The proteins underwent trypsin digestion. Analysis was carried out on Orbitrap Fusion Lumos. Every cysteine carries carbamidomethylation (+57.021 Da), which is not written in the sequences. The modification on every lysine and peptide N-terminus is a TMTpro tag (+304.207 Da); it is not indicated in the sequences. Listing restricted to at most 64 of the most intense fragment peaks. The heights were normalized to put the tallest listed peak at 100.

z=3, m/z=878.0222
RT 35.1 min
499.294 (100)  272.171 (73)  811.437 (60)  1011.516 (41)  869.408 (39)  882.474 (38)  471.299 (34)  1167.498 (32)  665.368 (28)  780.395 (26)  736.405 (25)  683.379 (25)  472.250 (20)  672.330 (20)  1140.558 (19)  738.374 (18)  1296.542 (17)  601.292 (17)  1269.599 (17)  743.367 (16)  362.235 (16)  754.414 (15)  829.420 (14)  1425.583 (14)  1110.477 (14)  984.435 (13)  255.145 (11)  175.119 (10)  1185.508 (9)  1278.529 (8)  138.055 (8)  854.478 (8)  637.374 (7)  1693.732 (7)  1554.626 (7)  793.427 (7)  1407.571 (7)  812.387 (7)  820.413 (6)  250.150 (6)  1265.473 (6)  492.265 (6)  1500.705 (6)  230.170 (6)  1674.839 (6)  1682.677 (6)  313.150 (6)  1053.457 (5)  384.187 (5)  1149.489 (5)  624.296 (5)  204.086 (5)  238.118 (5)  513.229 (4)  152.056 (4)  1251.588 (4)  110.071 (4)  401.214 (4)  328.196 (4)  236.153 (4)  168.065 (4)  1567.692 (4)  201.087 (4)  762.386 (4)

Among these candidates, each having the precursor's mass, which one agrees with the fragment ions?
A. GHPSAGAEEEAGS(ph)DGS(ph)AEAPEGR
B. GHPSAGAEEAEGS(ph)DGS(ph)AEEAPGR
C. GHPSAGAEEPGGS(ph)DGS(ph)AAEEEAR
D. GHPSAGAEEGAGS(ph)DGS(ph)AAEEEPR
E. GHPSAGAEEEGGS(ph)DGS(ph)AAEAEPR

It is E, GHPSAGAEEEGGS(ph)DGS(ph)AAEAEPR. Matches among the b and y ions: 11 for A, 10 for B, 10 for C, 12 for D and 17 for E.

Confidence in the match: very high, 99%
Fragment ions: 499.29 b2, 272.17 y2, 811.44 b6, 1011.52 b8, 869.41 y9-H3PO4, 882.47 b7, 471.30 a2, 665.37 b4-H2O, 736.41 b5-H2O, 683.38 b4, 472.25 y4, 672.33 y6, 1140.56 b9, 601.29 y5, 1269.60 b10, 743.37 y7, 362.24 b1, 754.41 b5, 984.44 y10-H3PO4, 255.15 y2-NH3, 175.12 y1, 854.48 a7, 793.43 b6-H2O, 812.39 y8-H3PO4, 250.15 b2++, 1265.47 y13-H3PO4, 313.15 PSAG internal, 384.19 y3-NH3, 513.23 PSAGAE internal, 1251.59 b10-H2O, 110.07 H immonium, 401.21 y3, 1567.69 b14-H3PO4, 201.09 AE internal